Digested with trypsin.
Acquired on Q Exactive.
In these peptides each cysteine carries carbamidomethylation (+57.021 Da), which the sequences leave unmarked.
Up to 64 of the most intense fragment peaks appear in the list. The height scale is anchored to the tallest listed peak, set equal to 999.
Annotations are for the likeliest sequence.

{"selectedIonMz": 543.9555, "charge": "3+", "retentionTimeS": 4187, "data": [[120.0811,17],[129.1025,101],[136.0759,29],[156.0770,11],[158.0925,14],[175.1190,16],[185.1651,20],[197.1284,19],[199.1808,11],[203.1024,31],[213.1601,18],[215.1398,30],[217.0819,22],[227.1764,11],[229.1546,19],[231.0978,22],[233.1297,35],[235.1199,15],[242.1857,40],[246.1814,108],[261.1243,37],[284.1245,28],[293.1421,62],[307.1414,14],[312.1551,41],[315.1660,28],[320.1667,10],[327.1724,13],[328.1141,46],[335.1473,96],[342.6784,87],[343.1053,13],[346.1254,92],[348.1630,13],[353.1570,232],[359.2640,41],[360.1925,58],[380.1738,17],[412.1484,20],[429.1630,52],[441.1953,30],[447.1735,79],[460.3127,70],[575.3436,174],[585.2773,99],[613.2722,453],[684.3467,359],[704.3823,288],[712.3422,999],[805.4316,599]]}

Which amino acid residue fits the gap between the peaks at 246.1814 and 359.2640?
A gap of 113.0826 fits leucine or isoleucine (L/I), residue mass 113.0841.

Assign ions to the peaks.
246.1814: y2, 359.2640: y3, 460.3127: y4, 575.3436: y5, 704.3823: y6, 805.4316: y7, 353.1570: b3, 613.2722: b5, 307.1414: b5²⁺, 712.3422: b6, 229.1546: y2-NH3, 335.1473: b3-H2O, 348.1630: b6-NH3²⁺, 585.2773: a5, 684.3467: a6, 185.1651: VL-CO internal, 197.1284: LT-H2O internal, 203.1024: TE-CO internal, 213.1601: VL internal, 215.1398: LT internal, 217.0819: DT internal, 231.0978: TE internal, 233.1297: PY-CO internal, 235.1199: HP internal, 242.1857: LK internal, 261.1243: PY internal, 328.1141: TED-H2O internal, 346.1254: TED internal, 360.1925: PYV internal, 447.1735: TEDT internal, 136.0759: immonium Y

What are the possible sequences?
SQHPYVLTEDTLKV
Probability: 99%

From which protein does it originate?
Collagen alpha-3(VI) chain (COL6A3, P12111), residues 1919 to 1932.

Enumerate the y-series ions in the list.
y2, y3, y4, y5, y6 and y7.

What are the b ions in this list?
b3, b5 and b6.